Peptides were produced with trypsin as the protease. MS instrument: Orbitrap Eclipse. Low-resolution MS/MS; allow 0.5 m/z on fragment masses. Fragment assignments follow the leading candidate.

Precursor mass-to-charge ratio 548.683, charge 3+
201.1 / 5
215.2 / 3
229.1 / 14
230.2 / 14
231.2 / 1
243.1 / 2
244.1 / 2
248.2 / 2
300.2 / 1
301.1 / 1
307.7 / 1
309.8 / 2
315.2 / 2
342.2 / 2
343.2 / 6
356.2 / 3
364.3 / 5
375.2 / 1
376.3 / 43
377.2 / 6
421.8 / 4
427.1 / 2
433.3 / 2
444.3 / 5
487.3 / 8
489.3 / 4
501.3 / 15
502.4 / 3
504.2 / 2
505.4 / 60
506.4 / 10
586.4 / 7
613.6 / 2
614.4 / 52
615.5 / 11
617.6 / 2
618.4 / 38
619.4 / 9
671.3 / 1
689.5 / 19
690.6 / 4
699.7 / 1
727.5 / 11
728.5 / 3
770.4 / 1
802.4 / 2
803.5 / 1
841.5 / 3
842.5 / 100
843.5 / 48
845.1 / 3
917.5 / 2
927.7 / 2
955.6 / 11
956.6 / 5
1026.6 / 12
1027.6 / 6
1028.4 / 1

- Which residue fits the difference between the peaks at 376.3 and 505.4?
  Taking the difference yields 129.1, in agreement with glutamate (E), residue mass 129.0.

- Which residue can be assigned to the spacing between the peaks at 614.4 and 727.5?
  The spacing of 113.1 matches leucine or isoleucine (L/I), whose residue mass is 113.1.

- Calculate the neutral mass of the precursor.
  Multiplying (m/z − 1.00728) by 3 gives a neutral mass of 1643.027 Da.

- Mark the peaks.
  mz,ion
376.3,y(1)
505.4,y(2)
618.4,y(3)
309.8,y(3)^2+
689.5,y(4)
802.4,y(5)
343.2,b(1)
444.3,b(2)
501.3,b(3)
614.4,b(4)
727.5,b(5)
364.3,b(5)^2+
842.5,b(6)
421.8,b(6)^2+
955.6,b(7)
1026.6,b(8)
487.3,y(2)-H2O
315.2,a(1)
586.4,a(4)
377.2,y(1) isotope
502.4,b(3) isotope
506.4,y(2) isotope
615.5,b(4) isotope
619.4,y(3) isotope
690.6,y(4) isotope
728.5,b(5) isotope
803.5,y(5) isotope
843.5,b(6) isotope
956.6,b(7) isotope
1027.6,b(8) isotope

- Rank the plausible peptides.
  * [TMT6plex]-LTGLLDLALEK[TMT6plex] (very strong)